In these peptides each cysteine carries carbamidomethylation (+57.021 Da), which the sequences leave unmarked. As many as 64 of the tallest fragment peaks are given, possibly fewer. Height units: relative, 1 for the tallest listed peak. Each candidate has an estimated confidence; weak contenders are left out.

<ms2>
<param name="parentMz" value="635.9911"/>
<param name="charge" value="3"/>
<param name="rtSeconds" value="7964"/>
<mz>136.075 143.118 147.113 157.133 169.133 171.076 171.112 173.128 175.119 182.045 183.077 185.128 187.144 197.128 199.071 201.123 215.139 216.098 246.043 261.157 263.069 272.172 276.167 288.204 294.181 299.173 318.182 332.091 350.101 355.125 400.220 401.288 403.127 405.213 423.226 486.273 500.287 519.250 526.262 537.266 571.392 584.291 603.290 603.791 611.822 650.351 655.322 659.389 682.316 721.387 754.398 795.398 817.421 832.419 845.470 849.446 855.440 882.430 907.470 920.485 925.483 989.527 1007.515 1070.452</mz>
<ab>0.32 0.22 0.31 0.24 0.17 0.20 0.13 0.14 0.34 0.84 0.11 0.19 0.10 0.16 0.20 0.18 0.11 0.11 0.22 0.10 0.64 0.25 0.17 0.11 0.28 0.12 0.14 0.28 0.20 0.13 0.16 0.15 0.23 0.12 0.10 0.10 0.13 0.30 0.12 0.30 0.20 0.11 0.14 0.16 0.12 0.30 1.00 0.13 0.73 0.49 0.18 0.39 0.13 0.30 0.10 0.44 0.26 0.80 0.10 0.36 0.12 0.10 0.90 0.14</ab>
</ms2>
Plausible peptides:
#1 ALNTPVTGGNVSLYNETR - 0.99
Modifications: none | Formula: C81H132N24O29 | Mass error: -4.1 ppm | Backbone bonds with an ion: 12 of 17 | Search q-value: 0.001 | Stretches of unproven order: A1-L2, P5-G8, G9-N10
What each peak is: y1 at 175.119 | y2 at 276.167 | y3 at 405.213 | y4 at 519.250 | y5 at 682.316 | y6 at 795.398 | y7 at 882.430 | b2 at 185.128 | b3 at 299.173 | b4 at 400.220 | b8 at 754.398 | b10 at 925.483 | b10-H2O at 907.470 | b11-NH3 at 1007.515 | a2 at 157.133 | internal TGG at 216.098 | internal PVTGGN at 526.262 | Y immonium at 136.075

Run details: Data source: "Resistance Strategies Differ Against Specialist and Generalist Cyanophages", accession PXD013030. Sample conditions: organism: Synechococcus; treatment: uninfected. enzyme=trypsin. Recorded with HCD fragmentation (instrument: Q Exactive).